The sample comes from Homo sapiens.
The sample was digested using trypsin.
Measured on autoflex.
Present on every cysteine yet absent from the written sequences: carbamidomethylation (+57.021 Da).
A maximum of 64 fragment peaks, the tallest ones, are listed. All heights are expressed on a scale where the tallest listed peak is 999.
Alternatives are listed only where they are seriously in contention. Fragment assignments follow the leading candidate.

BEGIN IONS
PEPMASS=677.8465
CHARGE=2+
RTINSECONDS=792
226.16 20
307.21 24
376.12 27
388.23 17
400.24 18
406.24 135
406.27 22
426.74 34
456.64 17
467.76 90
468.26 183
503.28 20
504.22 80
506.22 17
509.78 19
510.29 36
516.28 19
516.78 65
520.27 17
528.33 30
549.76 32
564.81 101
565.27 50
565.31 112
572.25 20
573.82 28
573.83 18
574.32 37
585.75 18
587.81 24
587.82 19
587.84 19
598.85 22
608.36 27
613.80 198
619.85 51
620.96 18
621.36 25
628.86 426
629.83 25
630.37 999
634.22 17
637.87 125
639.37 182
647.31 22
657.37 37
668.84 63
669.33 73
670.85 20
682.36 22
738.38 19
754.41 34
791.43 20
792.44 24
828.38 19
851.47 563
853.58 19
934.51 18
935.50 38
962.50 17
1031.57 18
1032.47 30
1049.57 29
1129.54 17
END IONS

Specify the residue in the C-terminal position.
Arginine (R).

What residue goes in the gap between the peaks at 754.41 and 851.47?
The gap equals 97.06 and corresponds to proline (P), which has a residue mass of 97.05.

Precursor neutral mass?
Computed: 1353.678 Da. Method: (m/z − 1.00728) × 2.

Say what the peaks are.
226.16 is b2, 400.24 is y3, 406.24 is b4-H3PO4, 467.76 is y8-H3PO4++, 504.22 is b4, 516.28 is y9-H3PO4++, 528.33 is y4, 564.81 is y10-H3PO4++, 565.27 is y9++, 565.31 is y10-H3PO4++ iso1, 613.80 is y10++, 628.86 is parent-H3PO4++, 657.37 is y5, 668.84 is parent-H2O++, 669.33 is parent-NH3++, 754.41 is y6, 851.47 is y7, 934.51 is y8-H3PO4, 1031.57 is y9-H3PO4, 1032.47 is y8, 1129.54 is y9

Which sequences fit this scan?
KPPT[Phospho]PPEKPQR
Est. probability: 99%
Competing matches: n/a

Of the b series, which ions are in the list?
b2 and b4.

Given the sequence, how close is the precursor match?
Against the calculated m/z of 677.8476, the error is -1.6 ppm.

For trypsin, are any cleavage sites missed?
No, none.

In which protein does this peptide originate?
Unconventional myosin-XVB (MYO15B, Q96JP2), residues 1990 to 2000.